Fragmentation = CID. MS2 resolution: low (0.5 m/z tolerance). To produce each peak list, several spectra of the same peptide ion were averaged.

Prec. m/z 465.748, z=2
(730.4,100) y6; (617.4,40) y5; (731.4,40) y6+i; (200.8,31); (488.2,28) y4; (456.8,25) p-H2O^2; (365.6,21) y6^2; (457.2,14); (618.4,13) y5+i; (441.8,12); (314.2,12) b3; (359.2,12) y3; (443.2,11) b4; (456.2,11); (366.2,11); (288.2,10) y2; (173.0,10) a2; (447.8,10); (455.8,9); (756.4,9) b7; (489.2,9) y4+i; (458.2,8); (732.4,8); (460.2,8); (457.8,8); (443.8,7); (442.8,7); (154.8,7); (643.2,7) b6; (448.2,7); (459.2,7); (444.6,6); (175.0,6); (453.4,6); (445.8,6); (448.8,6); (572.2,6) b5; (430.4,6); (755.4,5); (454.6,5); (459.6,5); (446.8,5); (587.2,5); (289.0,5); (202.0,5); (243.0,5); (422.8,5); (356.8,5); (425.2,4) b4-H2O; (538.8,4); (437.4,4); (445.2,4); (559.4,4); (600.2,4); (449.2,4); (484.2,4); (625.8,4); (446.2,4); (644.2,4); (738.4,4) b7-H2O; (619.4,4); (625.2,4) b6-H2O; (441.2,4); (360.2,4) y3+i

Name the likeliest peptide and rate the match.
AELEEALR (confident, 99%)

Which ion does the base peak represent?
m/z 730.4 is y6: the last 6 residues (LEEALR), charge 1+.

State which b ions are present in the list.
b3, b4, b5, b6 and b7.

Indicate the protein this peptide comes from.
Delta-1-pyrroline-5-carboxylate dehydrogenase, mitochondrial (aldh4a1, Q7SY23), residues 41 to 48.

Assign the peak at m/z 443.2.
The ion at m/z 443.2 is b4, corresponding to the first 4 residues (AELE), charge 1+.